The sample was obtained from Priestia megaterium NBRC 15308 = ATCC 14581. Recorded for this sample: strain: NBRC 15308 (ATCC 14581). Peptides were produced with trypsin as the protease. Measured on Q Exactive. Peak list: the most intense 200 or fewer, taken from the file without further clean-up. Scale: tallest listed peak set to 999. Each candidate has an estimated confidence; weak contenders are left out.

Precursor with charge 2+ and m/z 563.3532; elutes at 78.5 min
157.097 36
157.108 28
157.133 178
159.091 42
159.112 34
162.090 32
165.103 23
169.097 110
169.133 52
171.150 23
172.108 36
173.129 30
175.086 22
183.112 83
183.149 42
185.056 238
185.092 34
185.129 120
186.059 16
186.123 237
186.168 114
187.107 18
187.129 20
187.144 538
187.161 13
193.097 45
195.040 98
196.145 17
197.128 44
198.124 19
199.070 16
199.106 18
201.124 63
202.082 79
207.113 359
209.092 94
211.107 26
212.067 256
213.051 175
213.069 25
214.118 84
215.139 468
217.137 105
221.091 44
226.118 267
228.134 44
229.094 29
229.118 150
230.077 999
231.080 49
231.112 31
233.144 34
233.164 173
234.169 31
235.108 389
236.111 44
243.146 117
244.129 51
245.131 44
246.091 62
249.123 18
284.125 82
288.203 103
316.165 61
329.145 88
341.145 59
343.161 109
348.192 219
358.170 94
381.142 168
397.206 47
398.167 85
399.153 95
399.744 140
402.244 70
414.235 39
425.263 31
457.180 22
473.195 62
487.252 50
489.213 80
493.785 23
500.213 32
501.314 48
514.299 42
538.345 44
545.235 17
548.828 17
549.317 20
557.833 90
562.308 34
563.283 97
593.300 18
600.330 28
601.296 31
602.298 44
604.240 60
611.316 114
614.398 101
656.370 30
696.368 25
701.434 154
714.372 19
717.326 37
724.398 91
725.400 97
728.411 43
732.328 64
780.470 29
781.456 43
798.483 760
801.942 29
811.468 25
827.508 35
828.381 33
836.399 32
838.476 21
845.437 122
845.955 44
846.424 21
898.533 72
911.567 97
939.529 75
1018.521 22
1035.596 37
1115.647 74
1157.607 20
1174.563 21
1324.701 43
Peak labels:
157.11: y1-18
187.14: a2
197.13: b2-18
215.14: b2
399.74: y7(2+)
402.24: y3
501.31: y4
614.40: y5
701.43: y6
780.47: y7-18
781.46: y7-17
798.48: y7
911.57: y8
Putative IDs: {"TLLPSLVINR": 0.99}
Modifications: none; Chemical formula: C51H92N14O14; Matched intensity: 22%; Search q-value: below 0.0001; Source protein: ATP-dependent helicase/deoxyribonuclease subunit B (addB, A0A0B6APK4); Organism: Priestia megaterium; Measured neutral mass: 1124.692 Da; Residues the ladder does not order: T1-L2, I8-R10